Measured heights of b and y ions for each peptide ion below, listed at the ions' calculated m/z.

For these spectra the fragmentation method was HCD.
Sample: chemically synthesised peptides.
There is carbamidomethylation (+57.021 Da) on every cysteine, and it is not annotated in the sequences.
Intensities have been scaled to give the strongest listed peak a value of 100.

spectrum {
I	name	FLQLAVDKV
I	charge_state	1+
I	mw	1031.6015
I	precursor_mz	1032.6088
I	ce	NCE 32
246.181: 15 <y2>
261.160: 21 <b2>
361.208: 17 <y3>
389.218: 100 <b3>
502.302: 32 <b4>
531.314: 29 <y5>
573.340: 50 <b5>
644.398: 22 <y6>
672.408: 17 <b6>
772.456: 6 <y7>
787.435: 6 <b7>
885.540: 3 <y8>
915.530: 5 <b8>
}

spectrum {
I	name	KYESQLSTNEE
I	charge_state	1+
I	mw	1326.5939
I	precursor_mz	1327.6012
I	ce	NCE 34
277.103: 5 <y2>
292.166: 15 <b2>
391.146: 9 <y3>
421.208: 31 <b3>
492.194: 8 <y4>
508.240: 17 <b4>
579.226: 10 <y5>
636.299: 51 <b5>
692.310: 6 <y6>
749.383: 100 <b6>
820.368: 5 <y7>
836.415: 43 <b7>
907.400: 5 <y8>
937.463: 23 <b8>
1051.505: 25 <b9>
1180.548: 22 <b10>
}

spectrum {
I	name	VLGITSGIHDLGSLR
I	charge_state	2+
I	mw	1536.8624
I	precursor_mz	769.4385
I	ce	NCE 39
175.119: 28 <y1>
213.160: 57 <b2>
270.181: 84 <b3>
288.203: 4 <y2>
375.235: 5 <y3>
383.265: 2 <b4>
399.217: 23 <y7^2>
432.257: 18 <y4>
455.759: 1 <y8^2>
484.270: 6 <y9^2>
497.272: 3 <b10^2>
527.786: 10 <y10^2>
545.341: 100 <y5>
578.309: 13 <y11^2>
634.852: 1 <y12^2>
660.367: 45 <y6>
663.362: 4 <y13^2>
719.904: 1 <y14^2>
797.426: 62 <y7>
910.510: 10 <y8>
967.532: 35 <y9>
1054.564: 45 <y10>
1155.612: 76 <y11>
1268.696: 5 <y12>
1325.717: 33 <y13>
1438.801: 4 <y14>
}

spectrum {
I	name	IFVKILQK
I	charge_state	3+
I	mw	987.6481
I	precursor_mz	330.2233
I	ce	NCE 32
147.113: 52 <y1>
261.160: 14 <b2>
275.171: 50 <y2>
315.221: 12 <y5^2>
388.255: 81 <y3>
488.323: 35 <b4>
501.340: 75 <y4>
601.407: 11 <b5>
629.434: 100 <y5>
728.503: 21 <y6>
}

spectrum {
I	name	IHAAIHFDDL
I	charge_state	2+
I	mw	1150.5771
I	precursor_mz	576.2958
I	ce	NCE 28
132.102: 2 <y1>
247.129: 5 <y2>
251.150: 66 <b2>
322.187: 25 <b3>
362.156: 2 <y3>
393.224: 15 <b4>
395.722: 6 <b7^2>
453.235: 21 <b8^2>
506.309: 8 <b5>
509.224: 5 <y4>
510.749: 43 <b9^2>
519.754: 100 <y9^2>
643.367: 10 <b6>
646.283: 15 <y5>
759.367: 4 <y6>
790.436: 2 <b7>
830.404: 9 <y7>
901.441: 54 <y8>
905.463: 2 <b8>
1020.490: 2 <b9>
1038.500: 4 <y9>
}

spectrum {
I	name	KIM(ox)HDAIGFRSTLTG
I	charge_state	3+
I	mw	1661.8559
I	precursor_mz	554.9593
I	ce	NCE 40
177.087: 100 <y2>
195.114: 3 <b3^2>
242.186: 9 <b2>
263.644: 12 <b4^2>
321.157: 83 <b5^2>
356.676: 24 <b6^2>
389.222: 9 <b3>
391.214: 3 <y7^2>
441.729: 2 <b8^2>
526.281: 17 <b4>
593.313: 6 <b10^2>
636.830: 6 <b11^2>
637.828: 3 <y12^2>
687.353: 21 <b12^2>
712.345: 23 <b6>
743.895: 5 <b13^2>
781.420: 9 <y7>
794.419: 6 <b14^2>
825.429: 3 <b7>
838.442: 70 <y8>
882.450: 2 <b8>
951.526: 12 <y9>
1022.563: 8 <y10>
1137.590: 6 <y11>
}

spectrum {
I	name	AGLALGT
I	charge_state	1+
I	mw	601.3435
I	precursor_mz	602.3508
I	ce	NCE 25
120.066: 9 <y1>
242.150: 15 <b3>
290.171: 9 <y3>
313.187: 55 <b4>
361.208: 11 <y4>
426.271: 100 <b5>
474.292: 3 <y5>
483.293: 38 <b6>
}